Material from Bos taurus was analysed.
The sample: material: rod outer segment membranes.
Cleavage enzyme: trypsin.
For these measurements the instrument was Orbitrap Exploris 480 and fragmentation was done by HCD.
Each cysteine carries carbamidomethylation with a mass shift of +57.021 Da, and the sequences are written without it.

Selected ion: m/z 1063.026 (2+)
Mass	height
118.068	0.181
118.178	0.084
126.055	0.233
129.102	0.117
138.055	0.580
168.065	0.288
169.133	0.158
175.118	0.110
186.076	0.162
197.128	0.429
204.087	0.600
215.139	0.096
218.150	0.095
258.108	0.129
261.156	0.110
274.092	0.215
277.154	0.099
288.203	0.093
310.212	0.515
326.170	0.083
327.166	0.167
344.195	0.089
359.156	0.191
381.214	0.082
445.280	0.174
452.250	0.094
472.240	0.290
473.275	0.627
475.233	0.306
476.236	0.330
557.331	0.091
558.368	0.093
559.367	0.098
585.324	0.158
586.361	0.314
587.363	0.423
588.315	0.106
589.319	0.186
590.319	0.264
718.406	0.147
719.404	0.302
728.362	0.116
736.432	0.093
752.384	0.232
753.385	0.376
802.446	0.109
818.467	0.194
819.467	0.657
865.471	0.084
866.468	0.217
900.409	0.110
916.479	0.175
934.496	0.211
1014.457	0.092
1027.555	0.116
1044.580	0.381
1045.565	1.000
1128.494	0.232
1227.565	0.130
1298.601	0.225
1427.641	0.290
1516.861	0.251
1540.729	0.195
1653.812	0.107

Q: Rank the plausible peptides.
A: ITEQLIEAVNNGDFEAYAK (prob. 99%)

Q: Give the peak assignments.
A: 218.150 (y2); 381.214 (y3); 452.250 (y4); 728.362 (y6); 900.409 (y8); 1014.457 (y9); 1128.494 (y10); 1227.565 (y11); 1298.601 (y12); 1427.641 (y13); 1540.729 (y14); 1653.812 (y15); 215.139 (b2); 472.240 (b4); 585.324 (b5); 129.102 (y1-H2O); 197.128 (b2-H2O); 326.170 (b3-H2O); 557.331 (a5)

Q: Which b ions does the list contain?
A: b2, b4 and b5.

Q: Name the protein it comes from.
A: Calcium/calmodulin-dependent protein kinase type II subunit beta (CAMK2B, Q3MHJ9), residues 417 to 435.

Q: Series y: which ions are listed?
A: y2, y3, y4, y6, y8, y9, y10, y11, y12, y13, y14 and y15.

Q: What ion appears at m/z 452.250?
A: That's y4 at m/z 452.250, in other words the last 4 residues (AYAK), charge 1+.